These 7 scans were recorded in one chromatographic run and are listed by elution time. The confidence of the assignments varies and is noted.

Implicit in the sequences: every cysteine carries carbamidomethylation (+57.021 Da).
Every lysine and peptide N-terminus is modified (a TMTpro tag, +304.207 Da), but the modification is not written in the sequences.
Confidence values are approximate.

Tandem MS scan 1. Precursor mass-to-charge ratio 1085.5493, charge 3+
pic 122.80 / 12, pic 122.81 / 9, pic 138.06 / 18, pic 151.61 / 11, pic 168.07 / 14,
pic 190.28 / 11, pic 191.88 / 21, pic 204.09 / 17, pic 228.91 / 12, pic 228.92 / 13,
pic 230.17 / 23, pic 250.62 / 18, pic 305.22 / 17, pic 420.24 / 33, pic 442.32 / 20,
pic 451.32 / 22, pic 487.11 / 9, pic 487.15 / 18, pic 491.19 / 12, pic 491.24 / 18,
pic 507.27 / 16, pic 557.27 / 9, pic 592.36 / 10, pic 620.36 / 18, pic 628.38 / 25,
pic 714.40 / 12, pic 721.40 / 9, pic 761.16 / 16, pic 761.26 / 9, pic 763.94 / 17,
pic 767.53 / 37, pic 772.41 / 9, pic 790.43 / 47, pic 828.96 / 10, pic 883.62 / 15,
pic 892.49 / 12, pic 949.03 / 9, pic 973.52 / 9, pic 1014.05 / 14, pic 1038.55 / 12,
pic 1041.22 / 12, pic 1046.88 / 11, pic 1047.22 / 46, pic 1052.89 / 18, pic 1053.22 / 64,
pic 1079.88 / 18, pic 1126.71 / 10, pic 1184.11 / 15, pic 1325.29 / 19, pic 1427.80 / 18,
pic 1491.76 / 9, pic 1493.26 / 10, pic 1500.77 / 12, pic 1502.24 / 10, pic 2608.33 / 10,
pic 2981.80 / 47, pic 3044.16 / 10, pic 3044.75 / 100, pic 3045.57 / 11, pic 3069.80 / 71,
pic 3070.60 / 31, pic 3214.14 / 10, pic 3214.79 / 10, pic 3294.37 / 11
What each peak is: 451.32: y1, 883.62: y2, 442.32: y2 2+, 1126.71: y5, 628.38: y6 2+, 1427.80: y8, 714.40: y8 2+, 763.94: y9 2+, 892.49: y12 2+, 949.03: y13 2+, 1184.11: y17 2+, 420.24: b1, 507.27: b2, 620.36: b3, 721.40: b4, 790.43: b5-H3PO4, 592.36: a3, 1052.89: precursor-H3PO4 3+, 305.22: intact tag, 1053.22: precursor-H3PO4 3+ M+1
Candidate sequences:
1) DSLTS(ph)PEDELGAEVGDEAGDKK | 0.99
Molecular formula: C116[13C]21H224N27[15N]6O54P; Calculated mass: 3253.6061 Da; Matched intensity: 33%; Protein's organism: Mus musculus

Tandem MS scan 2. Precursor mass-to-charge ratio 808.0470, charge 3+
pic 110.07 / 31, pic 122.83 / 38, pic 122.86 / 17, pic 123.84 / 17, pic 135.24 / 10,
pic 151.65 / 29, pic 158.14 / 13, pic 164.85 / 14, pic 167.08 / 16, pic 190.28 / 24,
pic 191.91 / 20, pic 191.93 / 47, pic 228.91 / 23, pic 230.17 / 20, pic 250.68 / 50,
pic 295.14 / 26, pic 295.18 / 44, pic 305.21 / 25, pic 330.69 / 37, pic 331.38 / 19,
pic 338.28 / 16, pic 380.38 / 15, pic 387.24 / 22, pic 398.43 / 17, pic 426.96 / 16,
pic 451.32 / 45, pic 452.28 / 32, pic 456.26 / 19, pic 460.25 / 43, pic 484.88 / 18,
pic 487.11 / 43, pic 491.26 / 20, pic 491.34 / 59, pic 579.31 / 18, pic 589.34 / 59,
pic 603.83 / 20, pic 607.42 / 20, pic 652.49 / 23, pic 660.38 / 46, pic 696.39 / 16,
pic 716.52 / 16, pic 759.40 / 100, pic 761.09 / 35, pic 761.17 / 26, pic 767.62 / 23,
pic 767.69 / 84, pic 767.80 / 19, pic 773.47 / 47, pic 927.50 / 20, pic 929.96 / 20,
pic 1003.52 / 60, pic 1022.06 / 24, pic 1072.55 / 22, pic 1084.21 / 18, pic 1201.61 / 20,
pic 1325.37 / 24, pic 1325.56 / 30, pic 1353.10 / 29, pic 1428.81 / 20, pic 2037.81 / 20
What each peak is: 460.25: y4, 759.40: y7, 1003.52: y9, 452.28: b1, 589.34: b2, 295.18: b2 2+, 660.38: b3, 330.69: b3 2+, 773.47: b4, 387.24: b4 2+, 1072.55: y10-H3PO4, 110.07: imm H, 305.21: intact tag
Candidate sequences:
1) FHALSS(ph)PQS(ph)PFPTTPTSR | 0.75
2) FHALS(ph)SPQS(ph)PFPTTPTSR | 0.10
The doubt is over which residue is modified.
Protein's organism: Mus musculus

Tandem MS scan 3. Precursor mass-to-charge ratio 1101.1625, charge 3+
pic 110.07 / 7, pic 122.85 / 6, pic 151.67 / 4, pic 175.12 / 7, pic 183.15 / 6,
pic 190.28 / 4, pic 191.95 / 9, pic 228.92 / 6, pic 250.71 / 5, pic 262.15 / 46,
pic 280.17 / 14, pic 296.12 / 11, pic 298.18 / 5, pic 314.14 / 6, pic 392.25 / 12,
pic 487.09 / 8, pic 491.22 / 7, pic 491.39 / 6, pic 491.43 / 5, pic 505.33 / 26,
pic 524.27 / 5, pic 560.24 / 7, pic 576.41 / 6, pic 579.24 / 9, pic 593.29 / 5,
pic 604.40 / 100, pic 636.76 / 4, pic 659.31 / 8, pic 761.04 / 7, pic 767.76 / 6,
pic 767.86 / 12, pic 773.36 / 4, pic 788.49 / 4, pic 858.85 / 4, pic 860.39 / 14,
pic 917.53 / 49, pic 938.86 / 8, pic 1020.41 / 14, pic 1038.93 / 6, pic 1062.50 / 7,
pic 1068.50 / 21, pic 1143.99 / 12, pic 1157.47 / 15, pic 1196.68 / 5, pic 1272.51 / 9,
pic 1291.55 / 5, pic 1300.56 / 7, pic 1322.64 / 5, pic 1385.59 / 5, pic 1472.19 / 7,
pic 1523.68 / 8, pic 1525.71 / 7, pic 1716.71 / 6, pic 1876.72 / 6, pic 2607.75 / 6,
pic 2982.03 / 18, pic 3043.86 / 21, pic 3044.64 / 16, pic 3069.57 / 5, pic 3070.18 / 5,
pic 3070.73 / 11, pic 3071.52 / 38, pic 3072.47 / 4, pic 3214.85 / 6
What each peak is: 175.12: y1, 262.15: y2, 491.22: y4, 392.25: b1, 505.33: b2, 604.40: b3, 788.49: b5, 917.53: b6, 1322.64: b21 2+, 560.24: y5-H3PO4, 659.31: y6-H3PO4, 773.36: y7-H3PO4, 860.39: y8-H3PO4, 1020.41: y9-H3PO4, 1157.47: y10-H3PO4, 579.24: y10-H3PO4 2+, 1272.51: y11-H3PO4, 636.76: y11-H3PO4 2+, 1385.59: y12-H3PO4, 858.85: y15-H3PO4 2+, 1876.72: y16-H3PO4, 938.86: y16-H3PO4 2+, 1038.93: y18-H3PO4 2+, 1143.99: y20-H3PO4 2+, 1300.56: y23-H3PO4 2+, 1196.68: b9-H2O, 576.41: a3, 1068.50: precursor-H3PO4 3+, 280.17: internal PLS-H2O, 296.12: internal PSE-H2O, 298.18: internal PLS, 314.14: internal PSE, 524.27: internal PSEPL, 110.07: imm H
Candidate sequences:
1) SLVPSEPLSICSDELDHCSNVS(ph)NDSR | 0.99
Molecular formula: C125[13C]7H215N36[15N]2O54PS2; Calculated mass: 3300.4600 Da; Matched intensity: 64%; Protein's organism: Mus musculus

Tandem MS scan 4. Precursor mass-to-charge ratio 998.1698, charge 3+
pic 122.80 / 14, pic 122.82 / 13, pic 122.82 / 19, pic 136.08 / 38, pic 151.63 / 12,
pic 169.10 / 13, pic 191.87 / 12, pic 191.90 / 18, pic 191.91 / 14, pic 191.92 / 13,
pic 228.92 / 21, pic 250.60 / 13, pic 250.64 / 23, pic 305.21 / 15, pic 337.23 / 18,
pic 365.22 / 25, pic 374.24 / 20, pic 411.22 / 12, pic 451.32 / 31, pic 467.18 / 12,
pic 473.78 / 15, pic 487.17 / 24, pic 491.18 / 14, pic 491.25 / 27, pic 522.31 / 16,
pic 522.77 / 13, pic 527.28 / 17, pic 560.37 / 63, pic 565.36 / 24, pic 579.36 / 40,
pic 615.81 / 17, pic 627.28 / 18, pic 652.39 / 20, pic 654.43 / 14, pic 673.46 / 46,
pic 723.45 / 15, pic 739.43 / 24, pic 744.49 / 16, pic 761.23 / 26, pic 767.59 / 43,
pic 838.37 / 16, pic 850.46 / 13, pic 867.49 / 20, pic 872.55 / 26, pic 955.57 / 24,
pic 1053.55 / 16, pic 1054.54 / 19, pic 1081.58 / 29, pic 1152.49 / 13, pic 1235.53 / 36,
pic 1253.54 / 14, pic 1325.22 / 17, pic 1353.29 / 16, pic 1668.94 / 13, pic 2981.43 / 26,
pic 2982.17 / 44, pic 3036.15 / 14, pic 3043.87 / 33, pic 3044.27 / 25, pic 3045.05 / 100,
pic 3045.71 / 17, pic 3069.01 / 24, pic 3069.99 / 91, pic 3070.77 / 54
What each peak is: 451.32: y1, 565.36: y2, 652.39: y3, 739.43: y4, 867.49: y5, 1081.58: y7, 838.37: b5, 1152.49: b8, 1253.54: b9, 850.46: y5-NH3, 1235.53: b9-H2O, 136.08: imm Y, 305.21: intact tag
Candidate sequences:
1) S(ph)PGPDEGQTPALTYIDVQSSNK | 0.90
Molecular formula: C114[13C]14H205N28[15N]4O47P; Calculated mass: 2991.4724 Da; Matched intensity: 19%; Protein's organism: Mus musculus

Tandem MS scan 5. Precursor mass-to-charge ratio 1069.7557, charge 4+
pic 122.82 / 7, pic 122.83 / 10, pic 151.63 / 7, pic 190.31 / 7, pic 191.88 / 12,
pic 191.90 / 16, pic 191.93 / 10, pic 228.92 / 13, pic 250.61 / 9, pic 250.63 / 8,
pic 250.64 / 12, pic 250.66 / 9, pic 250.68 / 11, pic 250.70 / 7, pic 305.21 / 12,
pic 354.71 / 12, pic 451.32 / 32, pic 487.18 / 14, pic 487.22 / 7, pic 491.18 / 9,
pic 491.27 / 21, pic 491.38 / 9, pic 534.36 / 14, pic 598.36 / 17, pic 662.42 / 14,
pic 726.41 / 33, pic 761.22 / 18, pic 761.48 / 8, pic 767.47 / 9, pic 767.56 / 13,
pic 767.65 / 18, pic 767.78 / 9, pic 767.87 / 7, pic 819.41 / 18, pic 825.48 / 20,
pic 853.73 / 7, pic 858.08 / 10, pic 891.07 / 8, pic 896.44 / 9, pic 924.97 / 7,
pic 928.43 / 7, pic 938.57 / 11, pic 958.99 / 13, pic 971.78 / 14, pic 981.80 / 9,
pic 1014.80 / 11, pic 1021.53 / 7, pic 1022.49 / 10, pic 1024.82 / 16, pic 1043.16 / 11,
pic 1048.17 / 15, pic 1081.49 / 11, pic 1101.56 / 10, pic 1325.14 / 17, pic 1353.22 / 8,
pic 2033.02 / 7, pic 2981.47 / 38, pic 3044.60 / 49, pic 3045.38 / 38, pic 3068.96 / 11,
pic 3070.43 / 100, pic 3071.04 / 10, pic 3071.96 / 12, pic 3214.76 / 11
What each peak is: 451.32: y1, 598.36: y2, 726.41: y3, 825.48: y4, 938.57: y5, 1101.56: b8, 819.41: b12 2+, 534.36: y2-CH4SO, 662.42: y3-CH4SO, 761.48: y4-CH4SO, 958.99: b15-H3PO4 2+, 305.21: intact tag
Candidate sequences:
1) ASFFAASDENHRPLS(ph)AAS(ph)NSDQLEEQALVQM(ox)K | 0.40
2) ASFFAASDENHRPLS(ph)AASNS(ph)DQLEEQALVQM(ox)K | 0.40
3) ASFFAASDENHRPLSAAS(ph)NS(ph)DQLEEQALVQM(ox)K | 0.10
The doubt is over which residue is modified.
Protein's organism: Mus musculus

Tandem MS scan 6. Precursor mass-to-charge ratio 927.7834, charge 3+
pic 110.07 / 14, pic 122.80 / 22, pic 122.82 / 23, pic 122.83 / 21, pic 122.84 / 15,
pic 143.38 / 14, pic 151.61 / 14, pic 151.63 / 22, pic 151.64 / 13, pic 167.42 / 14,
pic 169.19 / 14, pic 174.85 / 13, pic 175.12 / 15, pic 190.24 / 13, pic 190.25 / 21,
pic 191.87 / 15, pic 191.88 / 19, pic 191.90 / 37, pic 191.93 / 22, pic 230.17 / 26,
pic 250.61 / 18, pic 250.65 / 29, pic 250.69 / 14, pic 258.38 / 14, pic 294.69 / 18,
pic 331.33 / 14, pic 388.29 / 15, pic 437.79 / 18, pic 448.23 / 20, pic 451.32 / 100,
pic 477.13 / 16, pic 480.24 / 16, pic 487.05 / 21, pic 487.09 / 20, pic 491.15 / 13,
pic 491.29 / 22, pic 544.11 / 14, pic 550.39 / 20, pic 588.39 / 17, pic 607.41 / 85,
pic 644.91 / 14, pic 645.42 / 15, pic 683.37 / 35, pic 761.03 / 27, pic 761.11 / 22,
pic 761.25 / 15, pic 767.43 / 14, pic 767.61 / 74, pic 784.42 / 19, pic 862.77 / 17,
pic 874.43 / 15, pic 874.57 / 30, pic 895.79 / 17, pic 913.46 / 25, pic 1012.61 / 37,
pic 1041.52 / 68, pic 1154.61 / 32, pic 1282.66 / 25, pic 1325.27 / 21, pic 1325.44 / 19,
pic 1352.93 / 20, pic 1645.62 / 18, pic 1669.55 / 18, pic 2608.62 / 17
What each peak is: 451.32: y1, 550.39: y2, 607.41: y3, 874.57: y6, 437.79: y6 2+, 683.37: b4, 784.42: b5, 913.46: b6, 1041.52: b7, 1154.61: b8, 1282.66: b9
Candidate sequences:
1) GTGYTEQLQQYS(ph)S(ph)PGLGVK | 0.65
2) GTGYTEQLQQY(ph)SS(ph)PGLGVK | 0.25
3) GTGYTEQLQQY(ph)S(ph)SPGLGVK | 0.05
The doubt is over which residue is modified.
Protein's organism: Mus musculus

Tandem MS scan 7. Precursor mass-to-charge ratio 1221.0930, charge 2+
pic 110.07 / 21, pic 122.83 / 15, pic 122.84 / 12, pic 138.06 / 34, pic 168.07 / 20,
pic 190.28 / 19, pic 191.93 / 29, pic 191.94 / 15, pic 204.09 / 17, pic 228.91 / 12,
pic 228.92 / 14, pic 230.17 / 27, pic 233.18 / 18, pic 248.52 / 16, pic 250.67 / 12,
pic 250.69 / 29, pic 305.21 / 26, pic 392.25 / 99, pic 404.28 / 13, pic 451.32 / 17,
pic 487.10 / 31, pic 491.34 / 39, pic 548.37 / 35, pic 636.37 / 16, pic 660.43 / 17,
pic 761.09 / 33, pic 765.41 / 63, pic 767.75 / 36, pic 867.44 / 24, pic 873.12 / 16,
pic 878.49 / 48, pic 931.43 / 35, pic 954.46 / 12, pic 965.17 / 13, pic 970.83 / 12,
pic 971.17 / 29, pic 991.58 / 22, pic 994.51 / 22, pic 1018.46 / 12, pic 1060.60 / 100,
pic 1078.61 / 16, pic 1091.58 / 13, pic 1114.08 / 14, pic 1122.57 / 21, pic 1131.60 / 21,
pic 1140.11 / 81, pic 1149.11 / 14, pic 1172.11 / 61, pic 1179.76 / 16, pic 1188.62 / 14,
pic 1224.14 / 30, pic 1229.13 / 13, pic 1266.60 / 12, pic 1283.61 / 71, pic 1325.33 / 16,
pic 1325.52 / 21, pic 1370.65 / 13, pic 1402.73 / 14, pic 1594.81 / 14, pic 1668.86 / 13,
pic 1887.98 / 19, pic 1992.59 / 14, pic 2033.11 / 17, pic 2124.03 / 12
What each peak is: 931.43: y8, 1018.46: y9, 1283.61: y12, 392.25: b1, 636.37: b3, 765.41: b4, 878.49: b5, 991.58: b6, 954.46: y9-CH4SO, 1060.60: b7-H3PO4, 1172.11: precursor-H3PO4 2+, 305.21: intact tag
Candidate sequences:
1) SPFEIIS(ph)PPASPPEM(ox)TGQR | 0.90
Molecular formula: C98[13C]7H167N24[15N]2O36PS; Calculated mass: 2440.1670 Da; Matched intensity: 35%; Protein's organism: Mus musculus

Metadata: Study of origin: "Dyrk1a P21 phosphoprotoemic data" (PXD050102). The sample was prepared from Mus musculus. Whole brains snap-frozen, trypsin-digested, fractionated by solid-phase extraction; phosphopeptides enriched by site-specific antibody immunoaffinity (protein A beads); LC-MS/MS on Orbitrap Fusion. Sample details: material: whole brain; time: postnatal day 21; extract: phosphopeptide immunoaffinity enrichment. Proteins were digested with trypsin. For these measurements the instrument was Orbitrap Fusion and fragmentation was done by HCD.